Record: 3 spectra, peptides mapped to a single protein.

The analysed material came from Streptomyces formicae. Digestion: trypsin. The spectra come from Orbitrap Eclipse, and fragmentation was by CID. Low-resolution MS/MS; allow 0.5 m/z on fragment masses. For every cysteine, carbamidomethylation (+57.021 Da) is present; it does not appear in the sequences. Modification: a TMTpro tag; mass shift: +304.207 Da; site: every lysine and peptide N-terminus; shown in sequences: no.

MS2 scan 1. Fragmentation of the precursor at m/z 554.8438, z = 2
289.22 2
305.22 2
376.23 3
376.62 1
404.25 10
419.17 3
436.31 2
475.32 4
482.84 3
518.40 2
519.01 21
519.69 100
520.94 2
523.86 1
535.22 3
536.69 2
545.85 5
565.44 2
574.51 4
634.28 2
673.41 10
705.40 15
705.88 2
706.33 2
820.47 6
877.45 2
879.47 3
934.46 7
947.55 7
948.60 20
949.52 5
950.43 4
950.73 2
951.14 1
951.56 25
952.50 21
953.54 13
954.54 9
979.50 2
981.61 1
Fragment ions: 436.31 is y4, 535.22 is y5, 705.40 is y7, 404.25 is b1, 475.32 is b2, 574.51 is b3, 673.41 is b4, 820.47 is b5, 877.45 is b6, 934.46 is b7, 419.17 is y4-NH3, 376.23 is a1, 545.85 is parent-H2O^2
Hits:
* VAVVFGGR | 99%

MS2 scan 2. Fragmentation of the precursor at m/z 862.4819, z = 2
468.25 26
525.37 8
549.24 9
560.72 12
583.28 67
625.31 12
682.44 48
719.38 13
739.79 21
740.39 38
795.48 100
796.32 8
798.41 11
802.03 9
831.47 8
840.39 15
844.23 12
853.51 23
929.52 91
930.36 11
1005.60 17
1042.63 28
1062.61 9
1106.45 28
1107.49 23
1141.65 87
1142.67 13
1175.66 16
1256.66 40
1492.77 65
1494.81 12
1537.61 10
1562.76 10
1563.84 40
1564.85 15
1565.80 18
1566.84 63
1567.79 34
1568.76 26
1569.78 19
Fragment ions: 549.24 is y5, 719.38 is y7, 929.52 is y9, 1042.63 is y10, 1141.65 is y11, 1256.66 is y12, 468.25 is b1, 583.28 is b2, 682.44 is b3, 795.48 is b4, 1005.60 is b6, 1062.61 is b7, 1175.66 is b8, 1492.77 is b11, 853.51 is parent-H2O^2, 796.32 is b4 13C, 930.36 is y9 13C, 1142.67 is y11 13C
Hits:
* YDVLPIGITTDGR | 99%

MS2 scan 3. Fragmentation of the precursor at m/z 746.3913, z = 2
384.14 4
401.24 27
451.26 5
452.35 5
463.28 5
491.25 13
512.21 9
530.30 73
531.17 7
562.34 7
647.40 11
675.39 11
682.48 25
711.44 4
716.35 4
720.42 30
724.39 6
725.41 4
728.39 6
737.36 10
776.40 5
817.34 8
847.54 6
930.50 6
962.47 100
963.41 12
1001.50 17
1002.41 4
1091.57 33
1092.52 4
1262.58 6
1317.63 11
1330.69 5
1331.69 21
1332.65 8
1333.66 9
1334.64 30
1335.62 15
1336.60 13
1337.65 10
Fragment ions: 401.24 is y3, 530.30 is y4, 716.35 is y6, 817.34 is y7, 930.50 is y8, 1001.50 is y9, 491.25 is b1, 562.34 is b2, 675.39 is b3, 776.40 is b4, 847.54 is b5, 962.47 is b6, 1091.57 is b7, 1317.63 is b9, 384.14 is y3-NH3, 512.21 is y4-H2O, 463.28 is a1, 647.40 is a3, 737.36 is parent-H2O^2, 531.17 is y4 13C, 963.41 is b6 13C, 1002.41 is y9 13C, 1092.52 is b7 13C
Hits:
* WALTADEPER | 99%

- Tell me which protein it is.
  D-alanine--D-alanine ligase (ddl, A0A291QGW7).

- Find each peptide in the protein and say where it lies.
  VAVVFGGR (27-34), YDVLPIGITTDGR (57-69), WALTADEPER (70-79).

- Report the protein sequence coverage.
  The sequence coverage is 31 of 393 residues, equal to 8%.